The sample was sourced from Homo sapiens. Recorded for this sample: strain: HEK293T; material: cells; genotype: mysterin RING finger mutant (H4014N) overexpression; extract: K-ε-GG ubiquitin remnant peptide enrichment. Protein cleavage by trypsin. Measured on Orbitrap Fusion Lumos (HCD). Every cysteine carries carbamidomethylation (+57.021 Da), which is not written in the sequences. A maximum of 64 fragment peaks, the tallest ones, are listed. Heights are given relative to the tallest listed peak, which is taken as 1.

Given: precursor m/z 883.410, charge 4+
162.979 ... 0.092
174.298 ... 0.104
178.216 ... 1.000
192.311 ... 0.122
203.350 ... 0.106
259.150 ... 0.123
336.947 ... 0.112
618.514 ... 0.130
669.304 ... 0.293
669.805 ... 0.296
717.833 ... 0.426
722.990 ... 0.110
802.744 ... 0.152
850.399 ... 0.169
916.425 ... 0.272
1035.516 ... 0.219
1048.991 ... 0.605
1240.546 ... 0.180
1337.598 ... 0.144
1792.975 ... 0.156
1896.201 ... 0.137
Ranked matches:
1. RRPHK[GG]EEEEEAYYPPAPPPYSETDSQASR, probability 60%
Annotated peaks: y11 (1240.546) | y12 (1337.598) | y12^2+ (669.304) | y16^2+ (850.399) | b10^2+ (717.833) | b13^2+ (916.425) | b16^2+ (1048.991) | y12^2+ M+1 (669.805)